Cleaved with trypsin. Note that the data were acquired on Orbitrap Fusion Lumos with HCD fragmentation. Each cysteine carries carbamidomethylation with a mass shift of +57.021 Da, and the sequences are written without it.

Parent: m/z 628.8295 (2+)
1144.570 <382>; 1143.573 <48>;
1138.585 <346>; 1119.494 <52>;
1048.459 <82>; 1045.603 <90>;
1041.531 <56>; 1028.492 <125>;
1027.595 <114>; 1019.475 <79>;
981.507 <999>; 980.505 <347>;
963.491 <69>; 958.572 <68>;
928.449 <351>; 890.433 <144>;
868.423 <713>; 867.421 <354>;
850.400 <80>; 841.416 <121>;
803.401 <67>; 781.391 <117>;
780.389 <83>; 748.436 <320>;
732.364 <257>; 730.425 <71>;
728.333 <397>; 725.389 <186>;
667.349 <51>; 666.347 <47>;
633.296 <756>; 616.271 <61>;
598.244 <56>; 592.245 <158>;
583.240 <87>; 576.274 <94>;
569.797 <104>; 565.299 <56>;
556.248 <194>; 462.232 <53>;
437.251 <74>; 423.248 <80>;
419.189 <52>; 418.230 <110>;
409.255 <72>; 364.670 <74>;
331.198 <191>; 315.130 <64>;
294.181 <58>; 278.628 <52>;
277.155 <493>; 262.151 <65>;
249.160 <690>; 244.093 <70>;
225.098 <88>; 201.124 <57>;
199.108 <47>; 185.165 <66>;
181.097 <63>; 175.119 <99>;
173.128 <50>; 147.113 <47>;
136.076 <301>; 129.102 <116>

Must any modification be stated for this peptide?
None.

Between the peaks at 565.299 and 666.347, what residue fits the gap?
The two peaks differ by 101.048; this matches threonine (T), residue mass 101.048.

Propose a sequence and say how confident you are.
- IYISNTFSPSK, probability 0.99

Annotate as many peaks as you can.
y1-H2O (129.102), Y immonium (136.076), y1 (147.113), a2 (249.160), b2 (277.155), y3 (331.198), y4 (418.230), y5 (565.299), y6 (666.347), y7 (780.389), y8-NH3 (850.400), y8 (867.421), y9 (980.505), y10 (1143.573)
Probably mixed in: VISHPTLPISITAHEDR (3+), giving y1 (175.119), y3 (419.189), b4 (437.251), y4 (556.248), y6 (728.333), b7 (748.436), y7 (841.416), y8 (928.449), b9 (958.572), y9 (1041.531), b10 (1045.603), y10 (1138.585)